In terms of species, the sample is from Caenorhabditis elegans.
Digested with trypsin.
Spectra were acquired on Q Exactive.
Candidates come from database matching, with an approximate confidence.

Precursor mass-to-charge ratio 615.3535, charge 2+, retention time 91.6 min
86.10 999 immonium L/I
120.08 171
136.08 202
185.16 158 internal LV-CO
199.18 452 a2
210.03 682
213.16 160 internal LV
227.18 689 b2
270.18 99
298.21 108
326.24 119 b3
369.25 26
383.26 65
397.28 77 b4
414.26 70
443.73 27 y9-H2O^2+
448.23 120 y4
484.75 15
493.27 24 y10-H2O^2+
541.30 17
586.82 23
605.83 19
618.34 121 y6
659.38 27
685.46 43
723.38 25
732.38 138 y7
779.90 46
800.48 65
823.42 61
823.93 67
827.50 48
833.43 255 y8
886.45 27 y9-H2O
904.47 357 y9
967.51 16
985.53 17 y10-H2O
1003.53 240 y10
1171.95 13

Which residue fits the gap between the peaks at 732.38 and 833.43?
The separation is 101.05, consistent with threonine (T) at residue mass 101.05.

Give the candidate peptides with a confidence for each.
LLVATNGIAAMR
Estimated confidence: high
Could also be: none

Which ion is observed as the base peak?
m/z 86.10 is immonium L/I: the immonium ion of leucine or isoleucine.

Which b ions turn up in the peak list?
b2, b3 and b4.

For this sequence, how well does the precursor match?
Expected m/z 615.3554; deviation -3.0 ppm.

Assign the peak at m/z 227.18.
At m/z 227.18 the ion is b2, which denotes the first 2 residues (LL), charge 1+.